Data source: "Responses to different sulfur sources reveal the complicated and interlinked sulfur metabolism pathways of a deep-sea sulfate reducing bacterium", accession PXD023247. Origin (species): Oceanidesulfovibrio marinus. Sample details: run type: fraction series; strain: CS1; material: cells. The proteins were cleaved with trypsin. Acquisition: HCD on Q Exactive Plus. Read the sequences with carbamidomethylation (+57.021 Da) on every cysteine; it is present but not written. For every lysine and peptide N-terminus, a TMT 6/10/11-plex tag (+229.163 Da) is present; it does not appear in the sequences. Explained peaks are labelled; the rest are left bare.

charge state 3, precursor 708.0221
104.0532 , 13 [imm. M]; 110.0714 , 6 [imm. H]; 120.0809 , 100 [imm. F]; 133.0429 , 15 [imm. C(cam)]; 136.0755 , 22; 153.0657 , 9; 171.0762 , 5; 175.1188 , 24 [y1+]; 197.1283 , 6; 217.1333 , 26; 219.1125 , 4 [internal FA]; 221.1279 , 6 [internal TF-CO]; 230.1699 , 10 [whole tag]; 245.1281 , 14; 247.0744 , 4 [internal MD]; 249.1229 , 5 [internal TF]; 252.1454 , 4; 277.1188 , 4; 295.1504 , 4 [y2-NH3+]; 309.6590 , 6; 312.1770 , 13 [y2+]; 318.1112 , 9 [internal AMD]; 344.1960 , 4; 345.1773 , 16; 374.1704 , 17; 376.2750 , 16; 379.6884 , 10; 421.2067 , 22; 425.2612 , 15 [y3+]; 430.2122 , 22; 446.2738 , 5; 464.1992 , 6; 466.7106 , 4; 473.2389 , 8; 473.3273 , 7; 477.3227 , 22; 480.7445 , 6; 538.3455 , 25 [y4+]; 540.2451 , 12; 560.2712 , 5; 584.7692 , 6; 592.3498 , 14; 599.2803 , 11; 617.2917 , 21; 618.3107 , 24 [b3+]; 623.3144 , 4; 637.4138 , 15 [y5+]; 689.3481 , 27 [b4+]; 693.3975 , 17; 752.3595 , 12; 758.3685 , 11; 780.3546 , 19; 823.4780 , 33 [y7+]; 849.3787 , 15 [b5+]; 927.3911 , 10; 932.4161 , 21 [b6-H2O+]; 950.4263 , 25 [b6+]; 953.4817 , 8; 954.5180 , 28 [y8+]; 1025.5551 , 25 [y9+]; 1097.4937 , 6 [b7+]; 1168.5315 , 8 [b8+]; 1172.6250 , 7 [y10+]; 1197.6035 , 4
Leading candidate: LCDACTFAMDAVLLHR (0.99)
Modified residues: only the fixed ones
Molecular formula: C88[13C]4H149N24[15N]O26S3
Monoisotopic mass: 2121.0372 Da
Explained intensity: 54%
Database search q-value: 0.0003
Species: Oceanidesulfovibrio marinus
Observed mass: 2121.044 Da